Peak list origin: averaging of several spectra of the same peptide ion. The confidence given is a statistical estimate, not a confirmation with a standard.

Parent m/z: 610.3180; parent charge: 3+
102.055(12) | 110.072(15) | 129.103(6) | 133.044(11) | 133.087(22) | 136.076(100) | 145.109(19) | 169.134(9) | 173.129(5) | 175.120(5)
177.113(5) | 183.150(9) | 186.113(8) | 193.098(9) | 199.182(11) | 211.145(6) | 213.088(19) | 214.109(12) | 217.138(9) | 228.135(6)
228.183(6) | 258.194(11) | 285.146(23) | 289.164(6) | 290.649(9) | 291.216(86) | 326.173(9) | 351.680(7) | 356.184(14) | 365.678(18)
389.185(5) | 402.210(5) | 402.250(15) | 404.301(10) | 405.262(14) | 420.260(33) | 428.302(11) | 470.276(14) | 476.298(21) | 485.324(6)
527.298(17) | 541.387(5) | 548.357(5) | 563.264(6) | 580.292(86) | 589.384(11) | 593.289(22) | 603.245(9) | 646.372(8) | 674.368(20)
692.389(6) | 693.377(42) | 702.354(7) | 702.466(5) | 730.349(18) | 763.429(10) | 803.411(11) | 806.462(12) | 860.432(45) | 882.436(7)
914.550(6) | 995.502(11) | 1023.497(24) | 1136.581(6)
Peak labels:
291.216 y1
420.260 y2
580.292 y3
290.649 y3++
693.377 y4
806.462 y5
258.194 b1
470.276 b3
527.298 b4
674.368 b5
803.411 b6
860.432 b7
1023.497 b8
1136.581 b9
402.250 y2-H2O
563.264 y3-NH3
646.372 a5
995.502 a8
213.088 int(PD)
603.245 int(PDGFEG)
102.055 imm. E
133.044 imm. C(cam)
136.076 imm. Y
145.109 whole tag
Top hit: (itraq4)-LPDGFEGYLIC(cam)EK(itraq4) (99%)
Molecular formula: C78[13C]6H129N17[15N]2O24S
Monoisotopic mass: 1827.9321 Da
Matched intensity: 61%
Order not shown by the fragments: P2-D3

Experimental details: Sample from Plasmodium falciparum. Tandem mass spectra were obtained by HCD.